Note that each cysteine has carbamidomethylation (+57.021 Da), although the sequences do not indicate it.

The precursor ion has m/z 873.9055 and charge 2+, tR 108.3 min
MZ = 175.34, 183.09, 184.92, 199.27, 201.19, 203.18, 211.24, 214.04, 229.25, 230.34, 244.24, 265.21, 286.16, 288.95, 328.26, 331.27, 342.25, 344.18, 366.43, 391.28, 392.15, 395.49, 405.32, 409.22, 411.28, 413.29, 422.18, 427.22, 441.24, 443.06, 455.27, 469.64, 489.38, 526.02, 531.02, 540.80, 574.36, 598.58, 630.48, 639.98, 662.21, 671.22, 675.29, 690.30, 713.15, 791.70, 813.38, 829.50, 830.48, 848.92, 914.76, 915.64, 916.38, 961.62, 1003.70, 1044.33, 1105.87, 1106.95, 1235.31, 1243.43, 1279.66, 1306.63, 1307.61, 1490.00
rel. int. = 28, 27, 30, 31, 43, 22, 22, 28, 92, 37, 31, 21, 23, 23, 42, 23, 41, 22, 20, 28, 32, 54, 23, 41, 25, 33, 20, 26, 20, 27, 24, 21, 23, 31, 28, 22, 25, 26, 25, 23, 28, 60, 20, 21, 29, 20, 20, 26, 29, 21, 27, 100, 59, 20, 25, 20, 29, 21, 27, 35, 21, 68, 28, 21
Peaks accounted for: 175.34 (y1 +R), 409.22 (y3 +AY), 671.22 (y5 +FD), 915.64 (y7 +PF), 1044.33 (y8 +E), 1306.63 (y10 +DM(+15.99)), 229.25 (b2 +DL), 342.25 (b3 +L), 441.24 (b4 +V), 391.28 (y3-H2O), 211.24 (b2-H2O), 201.19 (a2), 413.29 (a4), 675.29 (a6), 1307.61 (y10+i)
Top hit: DLLVDM(+15.99)EPFFDAYR, high
Modified residues: oxidation on M6 | Molecular formula: C80H115N17O25S | Monoisotopic mass: 1745.7971 Da | Precursor mass error: -0.4 ppm | Cleavages seen: 8 of 13 | From protein: succinate dehydrogenase (DR_0951, Q9RVS1) | Location: 130-143 | Species: Deinococcus radiodurans | Precursor neutral mass: 1745.796 Da

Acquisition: The protease used was trypsin. Ions fragmented via HCD. Fragment masses are of low resolution, good to about 0.5 m/z.